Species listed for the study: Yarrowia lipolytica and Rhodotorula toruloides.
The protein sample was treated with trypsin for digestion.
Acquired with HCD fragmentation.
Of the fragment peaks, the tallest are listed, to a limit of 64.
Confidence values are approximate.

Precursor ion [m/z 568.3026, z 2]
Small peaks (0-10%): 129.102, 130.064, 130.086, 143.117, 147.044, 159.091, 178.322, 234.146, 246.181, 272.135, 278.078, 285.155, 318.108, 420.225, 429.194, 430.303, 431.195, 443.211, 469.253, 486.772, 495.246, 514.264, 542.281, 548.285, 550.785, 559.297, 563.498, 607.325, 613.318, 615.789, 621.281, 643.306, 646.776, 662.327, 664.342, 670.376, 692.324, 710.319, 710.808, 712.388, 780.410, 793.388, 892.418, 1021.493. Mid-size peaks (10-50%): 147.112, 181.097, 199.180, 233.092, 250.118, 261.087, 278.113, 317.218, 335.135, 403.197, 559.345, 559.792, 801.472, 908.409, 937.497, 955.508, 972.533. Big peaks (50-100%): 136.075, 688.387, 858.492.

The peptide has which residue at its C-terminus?
Lysine (K).

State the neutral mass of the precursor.
Neutral mass = 2 × (m/z − 1.00728) = 1134.591 Da.

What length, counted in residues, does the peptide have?
The peptide is 10 residues long.

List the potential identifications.
YNGLEELAVK, probability 99%

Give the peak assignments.
129.102 [y1-H2O], 130.086 [y1-NH3], 136.075 [imm(Y)], 147.112 [y1], 246.181 [y2], 250.118 [a2], 261.087 [b2-NH3], 278.113 [b2], 285.155 [internal NGL], 317.218 [y3], 318.108 [b3-NH3], 335.135 [b3], 430.303 [y4], 431.195 [b4-NH3], 443.211 [internal EELA], 486.772 [y9 2+], 559.297 [precursor-H2O 2+], 559.345 [y5], 559.792 [precursor-NH3 2+], 670.376 [y6-H2O], 688.387 [y6], 801.472 [y7], 858.492 [y8], 955.508 [y9-NH3], 972.533 [y9]

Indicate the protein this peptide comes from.
RHTO0S19e00804g1_1 (RHTO0S_19e00804g, A0A061BKY9, Rhodotorula toruloides), residues 334 to 343; number of other genes with the same peptide: 2.